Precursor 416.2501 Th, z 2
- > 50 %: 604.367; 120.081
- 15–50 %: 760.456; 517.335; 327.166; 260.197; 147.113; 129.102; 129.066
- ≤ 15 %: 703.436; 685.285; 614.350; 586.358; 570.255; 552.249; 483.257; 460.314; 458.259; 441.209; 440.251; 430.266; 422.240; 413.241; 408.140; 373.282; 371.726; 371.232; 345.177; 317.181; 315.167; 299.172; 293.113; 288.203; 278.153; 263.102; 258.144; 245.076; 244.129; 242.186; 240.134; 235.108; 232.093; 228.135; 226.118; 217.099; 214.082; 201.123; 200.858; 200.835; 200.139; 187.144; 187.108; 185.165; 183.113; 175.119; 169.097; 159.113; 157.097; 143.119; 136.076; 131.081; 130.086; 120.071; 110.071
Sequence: AGVSGSILK (prob. 99%)
Calculated mass: 830.4862 Da
Error: -0.6 ppm
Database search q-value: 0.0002
Protein's organism: Tenebrio molitor
Measured neutral mass: 830.486 Da
Residues the ladder does not order: none
Explained peaks:
  604.367 y6
  129.102 y1-18
  147.113 y1
  260.197 y2
  760.456 y8
  517.335 y5
  129.066 b2
  345.177 SGSI internal
  703.436 y7
  130.086 y1-17
  228.135 b3
  232.093 SGS internal
  157.097 GV internal
  187.108 VS internal
  240.134 GSI-18 internal
  183.113 SI-18 internal
  258.144 GSI internal
  373.282 y3
  159.113 VS-28 internal
  460.314 y4
  242.186 y2-18
  441.209 b6-18
  586.358 y6-18
  244.129 GVS internal
  214.082 SGS-18 internal
  315.167 b4
  200.139 a3
  371.726 y8-18(2+)
  201.123 SI internal
  371.232 GSIL internal
  226.118 GVS-18 internal
  169.097 VS-18 internal

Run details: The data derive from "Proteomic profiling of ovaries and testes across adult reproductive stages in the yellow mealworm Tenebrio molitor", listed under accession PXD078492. The sample derives from Tenebrio molitor. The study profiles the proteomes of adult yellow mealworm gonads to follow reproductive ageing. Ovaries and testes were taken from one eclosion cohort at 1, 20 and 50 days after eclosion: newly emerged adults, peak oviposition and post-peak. The digesting enzyme was trypsin. Acquisition details: instrument Q Exactive HF, fragmentation HCD.